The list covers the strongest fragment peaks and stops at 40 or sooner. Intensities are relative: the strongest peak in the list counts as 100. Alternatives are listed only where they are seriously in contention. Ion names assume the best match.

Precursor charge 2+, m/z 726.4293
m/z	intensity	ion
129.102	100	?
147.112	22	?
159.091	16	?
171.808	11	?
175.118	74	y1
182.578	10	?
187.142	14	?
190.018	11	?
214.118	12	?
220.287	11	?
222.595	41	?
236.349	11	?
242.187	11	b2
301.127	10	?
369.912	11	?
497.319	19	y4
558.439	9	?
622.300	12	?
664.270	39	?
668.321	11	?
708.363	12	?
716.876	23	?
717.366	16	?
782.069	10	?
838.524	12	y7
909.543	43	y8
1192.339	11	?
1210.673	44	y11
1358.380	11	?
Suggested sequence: LKSDVALEVPPKR [90%]
PTMs: none
Chemical formula: C65H114N18O19
Mass error: -4.6 ppm
Explained intensity: 32%
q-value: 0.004
Protein's organism: Mus musculus
Precursor neutral mass: 1450.844 Da

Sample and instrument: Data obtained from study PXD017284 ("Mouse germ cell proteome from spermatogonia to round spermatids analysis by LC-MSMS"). Species of origin: Mus musculus. Conditions of this sample: material: male germ cells; fraction: fraction 4. Proteins were digested with trypsin. Acquisition: HCD on Q Exactive HF.